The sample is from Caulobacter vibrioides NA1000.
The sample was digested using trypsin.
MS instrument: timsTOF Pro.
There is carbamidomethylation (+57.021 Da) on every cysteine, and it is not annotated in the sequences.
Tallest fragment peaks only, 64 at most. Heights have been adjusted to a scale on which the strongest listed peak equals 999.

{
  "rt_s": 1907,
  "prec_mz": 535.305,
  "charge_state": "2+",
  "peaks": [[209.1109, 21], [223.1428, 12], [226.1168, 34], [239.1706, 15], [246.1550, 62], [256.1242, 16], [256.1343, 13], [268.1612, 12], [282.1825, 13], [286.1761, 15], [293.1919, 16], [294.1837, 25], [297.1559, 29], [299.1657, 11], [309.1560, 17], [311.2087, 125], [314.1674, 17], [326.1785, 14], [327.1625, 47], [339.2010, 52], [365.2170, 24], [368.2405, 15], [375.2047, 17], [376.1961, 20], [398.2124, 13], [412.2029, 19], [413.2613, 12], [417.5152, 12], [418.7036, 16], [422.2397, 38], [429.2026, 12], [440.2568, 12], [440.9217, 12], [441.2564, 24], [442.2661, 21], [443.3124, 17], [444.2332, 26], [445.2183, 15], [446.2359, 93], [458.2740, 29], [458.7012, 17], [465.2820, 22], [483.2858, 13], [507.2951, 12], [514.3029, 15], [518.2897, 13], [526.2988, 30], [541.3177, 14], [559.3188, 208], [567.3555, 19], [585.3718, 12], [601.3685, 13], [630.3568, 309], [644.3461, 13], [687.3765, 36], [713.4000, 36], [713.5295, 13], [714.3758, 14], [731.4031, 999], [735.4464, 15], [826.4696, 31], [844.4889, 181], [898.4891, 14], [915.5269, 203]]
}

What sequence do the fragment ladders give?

The precursor ion at m/z 535.305 carries charge 2+, so its neutral mass is 1068.595 Da.

Reading from the C-terminal end, the y series starts at water plus a proton (19.018):
y2 246.1550: +227.1372 = a gap, perhaps A + R, or L/I + N, or Q + V
y3 375.2047: +129.0497 = E
y4 446.2359: +71.0312 = A
y5 559.3188: +113.0829 = L/I
y6 630.3568: +71.0380 = A
y7 731.4031: +101.0463 = T
y8 844.4889: +113.0858 = L/I
y9 915.5269: +71.0380 = A
Beyond the last y ion, up to the whole peptide (MH+): 154.08 = a gap, perhaps G + P

In the b series, reading runs from the N-terminus and begins at a proton (1.007):
b? 226.1168: +225.1095 = a gap, perhaps P + Q
b? 339.2010: +113.0842 = L/I
b? 440.2568: +101.0558 = T

These singly charged ions give only part of the sequence: <gap 154.08>ALTALAE<gap 227.1372>. Mass does not tell L from I, so L stands for either.

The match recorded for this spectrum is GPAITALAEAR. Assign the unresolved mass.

154.08 = GP (calculated 154.074)
227.1372 = AR (calculated 227.138)
Whole peptide: calculated 1068.593 Da, measured 1068.595.

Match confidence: high, 99%
Annotated peaks: 226.1168 -> b3, 246.1550 -> y2, 282.1825 -> internal PAI, 286.1761 -> internal AIT, 311.2087 -> a4, 339.2010 -> b4, 375.2047 -> y3, 422.2397 -> b5-H2O, 429.2026 -> y4-NH3, 440.2568 -> b5, 446.2359 -> y4, 458.2740 -> y9^2, 526.2988 -> parent-H2O^2, 541.3177 -> y5-H2O, 559.3188 -> y5, 630.3568 -> y6, 713.4000 -> y7-H2O, 714.3758 -> y7-NH3, 731.4031 -> y7, 826.4696 -> y8-H2O, 844.4889 -> y8, 898.4891 -> y9-NH3, 915.5269 -> y9